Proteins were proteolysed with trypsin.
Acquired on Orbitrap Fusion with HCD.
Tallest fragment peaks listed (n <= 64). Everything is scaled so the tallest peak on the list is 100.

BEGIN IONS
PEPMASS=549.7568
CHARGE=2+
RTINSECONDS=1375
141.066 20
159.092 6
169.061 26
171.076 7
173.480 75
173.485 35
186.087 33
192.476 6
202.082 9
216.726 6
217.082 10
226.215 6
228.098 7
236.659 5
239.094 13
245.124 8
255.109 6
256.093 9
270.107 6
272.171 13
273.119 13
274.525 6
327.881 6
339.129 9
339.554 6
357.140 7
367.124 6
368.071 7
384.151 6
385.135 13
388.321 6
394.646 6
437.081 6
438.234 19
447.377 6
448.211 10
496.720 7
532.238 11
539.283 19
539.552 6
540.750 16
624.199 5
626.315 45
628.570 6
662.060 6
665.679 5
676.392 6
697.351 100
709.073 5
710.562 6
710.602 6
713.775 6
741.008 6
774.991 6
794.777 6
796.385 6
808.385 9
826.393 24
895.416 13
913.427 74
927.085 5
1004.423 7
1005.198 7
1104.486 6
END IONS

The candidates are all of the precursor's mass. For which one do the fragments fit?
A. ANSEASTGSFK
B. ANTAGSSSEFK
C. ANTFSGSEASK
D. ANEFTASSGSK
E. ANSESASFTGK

Select A (ANSEASTGSFK).

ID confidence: confident
Fragment ions: 169.061 b2-NH3, 186.087 b2, 202.082 int NS, 217.082 int SE, 245.124 a3, 255.109 b3-H2O, 256.093 b3-NH3, 273.119 b3, 384.151 b4-H2O, 385.135 b4-NH3, 438.234 y4, 448.211 y9-H2O²⁺, 539.283 y5, 540.750 prec-H2O²⁺, 626.315 y6, 697.351 y7, 808.385 y8-H2O, 826.393 y8, 895.416 y9-H2O, 913.427 y9